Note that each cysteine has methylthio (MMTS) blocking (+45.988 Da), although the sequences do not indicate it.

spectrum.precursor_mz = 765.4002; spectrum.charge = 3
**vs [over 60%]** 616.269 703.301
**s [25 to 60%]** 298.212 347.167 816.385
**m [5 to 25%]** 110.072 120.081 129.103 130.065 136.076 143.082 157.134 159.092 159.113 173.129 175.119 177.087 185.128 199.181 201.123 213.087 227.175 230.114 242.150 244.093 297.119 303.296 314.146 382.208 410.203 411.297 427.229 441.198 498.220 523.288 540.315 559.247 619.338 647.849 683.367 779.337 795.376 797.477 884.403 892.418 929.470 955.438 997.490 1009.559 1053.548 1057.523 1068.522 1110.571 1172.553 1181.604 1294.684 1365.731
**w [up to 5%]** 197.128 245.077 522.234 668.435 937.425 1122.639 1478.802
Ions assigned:
175.119 y1
347.167 y3
559.247 y5
616.269 y6
703.301 y7
816.385 y8
929.470 y9
1057.523 y11
1172.553 y12
185.128 b2
298.212 b3
411.297 b4
668.435 b6
797.477 b7
1009.559 b9
1122.639 b10
619.338 b11(2+)
1294.684 b12
647.849 b12(2+)
1365.731 b13
683.367 b13(2+)
1478.802 b14
157.134 a2
173.129 internal LS-28
199.181 internal LL-28
201.123 internal LS
213.087 internal PD
227.175 internal LL
242.150 internal GAL
244.093 internal DGA
441.198 internal PDLD
498.220 internal PDLDG
Assignment: ALLIKEEPDLDGALLSGPDGDR (99%)
Modifications: none
Molecular formula: C99H164N26O36
Precursor mass error: -0.6 ppm
Matched intensity: 71%
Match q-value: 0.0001
Protein match: Zinc finger and BTB domain containing 10 (Zbtb10, E9Q8X5)
Position in protein: 605-626
Protein's organism: Mus musculus
Measured neutral mass: 2293.179 Da

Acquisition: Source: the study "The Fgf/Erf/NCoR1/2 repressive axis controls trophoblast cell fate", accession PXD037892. Biological source: Mus musculus. Anti-FLAG M2 co-immunoprecipitation from nuclear extracts of Tbl1x-3xFlag trophoblast stem cells; on-bead trypsin/LysC digestion; nano RSLC coupled to Orbitrap Fusion Lumos or Q Exactive HF. The sample: strain: TSGFP trophoblast stem cell line; material: trophoblast stem cells; genotype: Tbl1x-3xFlag overexpression; treatment: PD0325901; dose: 3 µM; extract: anti-FLAG co-immunoprecipitation of nuclear extract, on-bead digest; method: Q Exactive HF. The protein sample was treated with trypsin for digestion. These are HCD spectra.